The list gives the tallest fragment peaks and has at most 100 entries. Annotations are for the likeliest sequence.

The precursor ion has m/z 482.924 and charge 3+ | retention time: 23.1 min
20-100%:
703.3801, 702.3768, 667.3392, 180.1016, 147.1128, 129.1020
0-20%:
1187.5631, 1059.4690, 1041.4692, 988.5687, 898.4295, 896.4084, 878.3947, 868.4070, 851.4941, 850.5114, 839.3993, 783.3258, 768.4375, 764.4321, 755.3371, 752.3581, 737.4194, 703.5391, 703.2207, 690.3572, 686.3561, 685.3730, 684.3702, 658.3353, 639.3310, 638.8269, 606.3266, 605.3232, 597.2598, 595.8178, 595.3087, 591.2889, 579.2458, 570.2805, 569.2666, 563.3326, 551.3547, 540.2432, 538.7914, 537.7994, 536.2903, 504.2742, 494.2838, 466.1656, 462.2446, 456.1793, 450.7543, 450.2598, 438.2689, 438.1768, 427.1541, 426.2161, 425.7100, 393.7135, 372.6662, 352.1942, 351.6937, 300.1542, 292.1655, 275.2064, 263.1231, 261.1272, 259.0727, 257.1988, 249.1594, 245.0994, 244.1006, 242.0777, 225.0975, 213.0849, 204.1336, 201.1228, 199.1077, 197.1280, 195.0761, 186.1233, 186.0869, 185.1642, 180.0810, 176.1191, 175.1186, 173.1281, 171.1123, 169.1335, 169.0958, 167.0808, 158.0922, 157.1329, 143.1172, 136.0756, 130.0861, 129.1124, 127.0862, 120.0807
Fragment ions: 129.1020 y1-H2O; 130.0861 y1-NH3; 136.0756 immonium Y; 143.1172 a2; 147.1128 y1; 171.1123 b2; 257.1988 y2-H2O; 275.2064 y2; 300.1542 int(IGE); 427.1541 int(SDSH); 438.2689 y3; 494.2838 y8^2; 537.7994 y9^2; 551.3547 y4; 569.2666 a6; 579.2458 b6-H2O; 595.3087 y10^2; 597.2598 b6; 638.8269 y11^2; 639.3310 y11^2 13C; 658.3353 y12-H2O^2; 667.3392 y12^2; 737.4194 y6; 850.5114 y7; 878.3947 b9-H2O; 896.4084 b9
Assignment: IGSDSHIGEIYKK
Confidence: 99%
Also possible: n/a
PTMs: none | Theoretical neutral mass: 1445.7514 Da | Explained intensity: 34% | Bonds covered: 11 of 12 | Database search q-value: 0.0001 | Neutral mass: 1445.750 Da | Residues the ladder does not order: G8-E9

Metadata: This sample is of Arabidopsis thaliana origin. Proteins were cut into peptides with trypsin. Acquisition details: instrument Orbitrap Exploris 480, fragmentation HCD.